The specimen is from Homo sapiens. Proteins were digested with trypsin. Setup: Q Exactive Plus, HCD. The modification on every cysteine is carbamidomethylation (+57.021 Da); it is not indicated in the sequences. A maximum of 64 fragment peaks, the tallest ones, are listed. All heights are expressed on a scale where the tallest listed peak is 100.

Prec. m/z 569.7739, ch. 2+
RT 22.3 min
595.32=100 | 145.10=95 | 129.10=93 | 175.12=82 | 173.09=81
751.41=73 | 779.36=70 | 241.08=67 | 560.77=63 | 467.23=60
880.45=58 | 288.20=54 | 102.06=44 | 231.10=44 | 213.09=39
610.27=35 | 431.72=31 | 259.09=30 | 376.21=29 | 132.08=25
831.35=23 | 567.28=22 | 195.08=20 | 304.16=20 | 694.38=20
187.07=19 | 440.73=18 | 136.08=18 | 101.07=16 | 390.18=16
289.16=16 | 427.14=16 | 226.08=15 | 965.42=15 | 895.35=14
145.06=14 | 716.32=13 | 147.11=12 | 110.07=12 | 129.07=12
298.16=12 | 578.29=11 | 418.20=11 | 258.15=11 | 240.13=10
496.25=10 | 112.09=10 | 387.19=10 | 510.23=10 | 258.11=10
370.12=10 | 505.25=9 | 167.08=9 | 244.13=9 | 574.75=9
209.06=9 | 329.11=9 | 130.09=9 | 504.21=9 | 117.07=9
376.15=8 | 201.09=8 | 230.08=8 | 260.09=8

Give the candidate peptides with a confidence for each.
EEEGVKYER
Match confidence: 99%

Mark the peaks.
a1 102.06; imm(R-NH3) 112.09; imm(Y) 136.08; y1 175.12; EG internal 187.07; a2 231.10; b2-H2O 241.08; b2 259.09; y4 2+ 298.16; y2 304.16; b3-H2O 370.12; y6 2+ 376.21; b4-H2O 427.14; y7-H2O 2+ 431.72; y7 2+ 440.73; y3 467.23; y8-H2O 2+ 496.25; y8 2+ 505.25; p-H2O 2+ 560.77; y4-NH3 578.29; y4 595.32; y5 694.38; y6 751.41; y7 880.45

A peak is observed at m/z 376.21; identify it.
The peak at m/z 376.21 is the ion y6 2+, which here means the last 6 residues (GVKYER), charge 2+.